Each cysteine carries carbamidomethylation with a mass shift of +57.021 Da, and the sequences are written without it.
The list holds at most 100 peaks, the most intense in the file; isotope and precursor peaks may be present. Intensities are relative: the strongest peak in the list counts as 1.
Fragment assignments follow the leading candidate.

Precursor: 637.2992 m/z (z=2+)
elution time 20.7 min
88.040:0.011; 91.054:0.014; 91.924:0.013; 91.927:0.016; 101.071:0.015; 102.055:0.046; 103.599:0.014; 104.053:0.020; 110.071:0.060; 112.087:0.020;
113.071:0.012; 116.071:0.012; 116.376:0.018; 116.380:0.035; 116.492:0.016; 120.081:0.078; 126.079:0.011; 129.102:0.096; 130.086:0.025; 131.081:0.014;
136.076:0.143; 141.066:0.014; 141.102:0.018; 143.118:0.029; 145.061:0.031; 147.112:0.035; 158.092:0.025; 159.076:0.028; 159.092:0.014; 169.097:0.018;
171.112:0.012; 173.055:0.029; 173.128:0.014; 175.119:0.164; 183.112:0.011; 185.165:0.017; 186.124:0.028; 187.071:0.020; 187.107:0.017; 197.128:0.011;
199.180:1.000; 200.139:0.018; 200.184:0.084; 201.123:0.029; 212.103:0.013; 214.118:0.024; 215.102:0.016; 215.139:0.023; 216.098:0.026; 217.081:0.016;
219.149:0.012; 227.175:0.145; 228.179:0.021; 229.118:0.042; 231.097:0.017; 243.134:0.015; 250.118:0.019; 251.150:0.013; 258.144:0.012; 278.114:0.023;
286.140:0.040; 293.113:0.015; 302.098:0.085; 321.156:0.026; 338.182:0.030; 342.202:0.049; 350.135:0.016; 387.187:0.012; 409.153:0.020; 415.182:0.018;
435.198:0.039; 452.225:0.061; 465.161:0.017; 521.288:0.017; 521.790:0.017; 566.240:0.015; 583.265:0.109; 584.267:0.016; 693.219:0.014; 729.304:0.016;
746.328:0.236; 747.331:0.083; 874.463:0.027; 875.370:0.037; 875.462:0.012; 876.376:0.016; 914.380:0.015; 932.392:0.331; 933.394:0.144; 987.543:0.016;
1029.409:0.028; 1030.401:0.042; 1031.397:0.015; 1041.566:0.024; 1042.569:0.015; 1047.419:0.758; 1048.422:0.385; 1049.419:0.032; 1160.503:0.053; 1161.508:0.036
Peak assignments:
88.040: imm. D
102.055: imm. E
104.053: imm. M
112.087: imm. R-NH3
136.076: imm. Y
145.061: DG-CO internal
158.092: y1-NH3
159.076: GE-CO internal
173.055: DG internal
175.119: y1
187.071: GE internal
199.180: a2
200.184: a2 13C
201.123: ID-CO internal
227.175: b2
228.179: b2 13C
229.118: ID internal
250.118: NY-CO internal
278.114: NY internal
286.140: IDG internal
293.113: EY internal
302.098: DGE internal
321.156: y2-NH3
338.182: y2
342.202: b3
350.135: GEY internal
409.153: YMN internal
415.182: IDGE internal
435.198: y3-NH3
452.225: y3
465.161: DGEY internal
566.240: y4-NH3
583.265: y4
584.267: y4 13C
729.304: y5-NH3
746.328: y5
747.331: y5 13C
875.370: y6
876.376: y6 13C
914.380: y7-H2O
932.392: y7
933.394: y7 13C
1029.409: y8-H2O
1030.401: y8-NH3
1031.397: y8-NH3 13C
1047.419: y8
1048.422: y8 13C
1049.419: y8 13C2
1160.503: y9
1161.508: y9 13C
Top hit: LIDGEYMNYR, probability 0.99
Mods: none
Share of listed intensity explained: 82%
Organism: Thermoclostridium stercorarium
Order not fixed by the main ion series: none

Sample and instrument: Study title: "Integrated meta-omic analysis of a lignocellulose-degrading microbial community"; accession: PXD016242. Sample details: organism: SEM1b microbial consortium (Ruminiclostridium thermocellum, Coprothermobacter proteolyticus, Methanothermobacter thermautotrophicus and others); material: cells from culture; medium: spruce cellulose medium; time: 13 h. Cleavage enzyme: trypsin. Data were collected with HCD fragmentation on Q Exactive.